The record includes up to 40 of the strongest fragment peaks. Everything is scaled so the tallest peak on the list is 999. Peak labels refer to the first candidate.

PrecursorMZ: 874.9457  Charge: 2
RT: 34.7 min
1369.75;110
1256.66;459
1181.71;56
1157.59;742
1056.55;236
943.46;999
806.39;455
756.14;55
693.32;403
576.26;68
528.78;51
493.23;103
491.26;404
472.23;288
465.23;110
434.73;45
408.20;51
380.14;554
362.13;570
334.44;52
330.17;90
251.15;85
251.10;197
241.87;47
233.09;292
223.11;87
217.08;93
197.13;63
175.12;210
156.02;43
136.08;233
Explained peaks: 175.12 [y1]; 491.26 [y4]; 693.32 [y6]; 806.39 [y7]; 943.46 [y8]; 472.23 [y8²⁺]; 1056.55 [y9]; 528.78 [y9²⁺]; 1157.59 [y10]; 1256.66 [y11]; 1369.75 [y12]; 251.10 [b2]; 380.14 [b3]; 493.23 [b4]; 233.09 [b2-H2O]; 362.13 [b3-H2O]; 223.11 [a2]; 465.23 [a4]; 217.08 [int(SE)]; 251.15 [int(IH)]; 330.17 [int(SEI)]; 136.08 [immonium Y]
Suggested sequence: YSEIVTIHLSDNTTR (99%)
Modifications: none
Precursor mass error: +1.6 ppm
Intensity explained: 93%
Bonds covered: 10 of 14
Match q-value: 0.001
Protein: V-type proton ATPase subunit B (VAPB, Q25691)
Neutral mass: 1747.877 Da
Residues the ladder does not order: Y1-S2, S10-D11, N12-T14

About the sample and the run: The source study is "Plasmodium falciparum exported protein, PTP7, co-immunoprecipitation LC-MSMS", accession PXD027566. Species: Plasmodium falciparum 3D7. Sample details: material: infected red blood cells, mid-trophozoite stage; genotype: PTP7-GFP endogenous tag; treatment: GFP-Trap pull-down of PTP7-GFP; time: mid-trophozoite stage; medium: RPMI 1640 with human serum and AlbuMAX II, human red blood cells; extract: co-immunoprecipitation eluate (GFP-Trap). Proteins were cut into peptides with trypsin. Run on Q Exactive HF.